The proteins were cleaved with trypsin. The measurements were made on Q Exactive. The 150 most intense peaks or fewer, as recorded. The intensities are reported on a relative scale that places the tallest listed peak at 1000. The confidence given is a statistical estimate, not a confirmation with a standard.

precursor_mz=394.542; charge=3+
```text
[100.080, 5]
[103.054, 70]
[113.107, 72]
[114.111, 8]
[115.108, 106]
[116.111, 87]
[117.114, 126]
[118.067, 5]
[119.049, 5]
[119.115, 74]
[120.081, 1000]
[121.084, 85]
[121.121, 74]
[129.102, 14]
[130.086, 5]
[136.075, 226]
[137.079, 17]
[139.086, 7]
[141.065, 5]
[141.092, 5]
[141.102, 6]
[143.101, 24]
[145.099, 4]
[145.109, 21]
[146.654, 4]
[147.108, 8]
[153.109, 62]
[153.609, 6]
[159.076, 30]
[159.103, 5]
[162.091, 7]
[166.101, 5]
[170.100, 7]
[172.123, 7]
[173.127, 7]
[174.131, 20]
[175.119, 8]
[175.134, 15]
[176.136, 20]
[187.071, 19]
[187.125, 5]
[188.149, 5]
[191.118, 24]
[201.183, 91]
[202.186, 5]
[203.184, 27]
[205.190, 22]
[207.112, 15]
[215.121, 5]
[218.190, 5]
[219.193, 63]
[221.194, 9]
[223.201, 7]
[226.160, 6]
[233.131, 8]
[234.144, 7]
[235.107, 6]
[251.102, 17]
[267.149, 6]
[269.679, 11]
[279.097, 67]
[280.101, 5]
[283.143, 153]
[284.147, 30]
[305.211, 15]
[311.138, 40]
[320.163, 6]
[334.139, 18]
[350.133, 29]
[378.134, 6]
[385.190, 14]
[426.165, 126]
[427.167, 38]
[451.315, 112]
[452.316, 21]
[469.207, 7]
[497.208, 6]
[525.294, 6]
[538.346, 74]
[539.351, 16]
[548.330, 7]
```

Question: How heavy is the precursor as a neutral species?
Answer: With 1.00728 as the proton mass, (m/z − 1.00728) × 3 = 1180.604 Da.

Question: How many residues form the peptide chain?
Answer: 7 residues long.

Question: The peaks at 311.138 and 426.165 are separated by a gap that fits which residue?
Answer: Spacing 115.027 -> aspartate (D), residue mass 115.027.

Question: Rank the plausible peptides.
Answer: FYDAFSK(+304.21) [85%]; alternatively something else [15%]

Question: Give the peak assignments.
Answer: 113.107 [tag reporter] | 114.111 [tag reporter] | 115.108 [tag reporter] | 116.111 [tag reporter] | 117.114 [tag reporter] | 119.115 [tag reporter] | 121.121 [tag reporter] | 136.075 [imm(Y)] | 137.079 [imm(Y) M+1] | 159.076 [internal DA-CO] | 187.071 [internal DA] | 207.112 [internal FS-CO] | 226.160 [y1²⁺] | 235.107 [internal FS] | 251.102 [internal YD-CO] | 269.679 [y2²⁺] | 279.097 [internal YD] | 280.101 [internal YD M+1] | 283.143 [a2] | 284.147 [a2 M+1] | 305.211 [intact tag] | 311.138 [b2] | 334.139 [internal DAF] | 350.133 [internal YDA] | 426.165 [b3] | 427.167 [b3 M+1] | 451.315 [y1] | 452.316 [y1 M+1] | 469.207 [a4] | 497.208 [b4] | 538.346 [y2] | 539.351 [y2 M+1]

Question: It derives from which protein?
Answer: Heat shock protein 90 (HSP90, D9J043), residues 113 to 119.

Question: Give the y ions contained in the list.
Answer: y1 and y2.

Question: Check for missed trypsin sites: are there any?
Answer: None present.

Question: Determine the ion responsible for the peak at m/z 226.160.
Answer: The annotation at m/z 226.160 is y1²⁺, which stands for the last residue (K), charge 2+.